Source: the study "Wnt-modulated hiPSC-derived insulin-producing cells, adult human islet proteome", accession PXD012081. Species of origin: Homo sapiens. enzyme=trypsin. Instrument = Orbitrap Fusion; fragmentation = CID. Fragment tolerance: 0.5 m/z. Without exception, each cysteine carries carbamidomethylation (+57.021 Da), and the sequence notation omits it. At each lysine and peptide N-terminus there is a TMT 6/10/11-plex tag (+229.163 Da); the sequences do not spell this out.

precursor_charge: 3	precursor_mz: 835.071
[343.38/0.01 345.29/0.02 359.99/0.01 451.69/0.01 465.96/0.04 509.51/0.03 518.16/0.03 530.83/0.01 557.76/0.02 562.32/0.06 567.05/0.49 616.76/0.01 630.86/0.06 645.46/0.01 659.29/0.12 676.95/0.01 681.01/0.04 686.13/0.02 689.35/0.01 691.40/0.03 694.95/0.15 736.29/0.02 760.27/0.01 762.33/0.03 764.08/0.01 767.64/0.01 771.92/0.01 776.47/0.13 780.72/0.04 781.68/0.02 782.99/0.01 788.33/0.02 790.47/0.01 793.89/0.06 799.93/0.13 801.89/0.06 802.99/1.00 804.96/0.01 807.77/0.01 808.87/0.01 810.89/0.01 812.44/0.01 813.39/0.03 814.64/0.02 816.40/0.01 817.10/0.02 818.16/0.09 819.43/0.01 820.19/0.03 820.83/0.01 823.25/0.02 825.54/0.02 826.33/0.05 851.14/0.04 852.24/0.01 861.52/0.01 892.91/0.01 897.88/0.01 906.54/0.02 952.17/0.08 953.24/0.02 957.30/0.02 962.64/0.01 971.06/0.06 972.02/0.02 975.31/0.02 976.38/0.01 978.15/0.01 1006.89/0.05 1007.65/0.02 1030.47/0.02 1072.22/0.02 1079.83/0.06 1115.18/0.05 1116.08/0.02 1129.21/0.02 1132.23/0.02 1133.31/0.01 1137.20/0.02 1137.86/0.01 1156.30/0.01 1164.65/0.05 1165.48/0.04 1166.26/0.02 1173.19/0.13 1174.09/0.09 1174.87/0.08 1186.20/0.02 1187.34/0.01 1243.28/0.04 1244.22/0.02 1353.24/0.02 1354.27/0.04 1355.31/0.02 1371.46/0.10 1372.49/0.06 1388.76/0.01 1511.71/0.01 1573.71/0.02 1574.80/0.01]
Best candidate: DVKESDQGAYTCEAMNAR - confident, 99%
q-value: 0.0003
Source protein: Basement membrane-specific heparan sulfate proteoglycan core protein (HSPG2, P98160)
Residues: 468-485
Order not fixed by the main ion series: K3-E4, S5-D6, M15-R18
Ion assignments: 562.32 y5, 691.40 y6, 851.14 y7, 952.17 y8, 1115.18 y9, 1243.28 y11, 1371.46 y12, 1030.47 y16(2+), 1079.83 y17(2+), 465.96 b4(2+), 567.05 b6(2+), 630.86 b7(2+), 659.29 b8(2+), 694.95 b9(2+), 776.47 b10(2+), 1006.89 b14(2+), 818.16 b11-18(2+), 852.24 y7 M+1, 953.24 y8 M+1, 1116.08 y9 M+1, 1244.22 y11 M+1, 1372.49 y12 M+1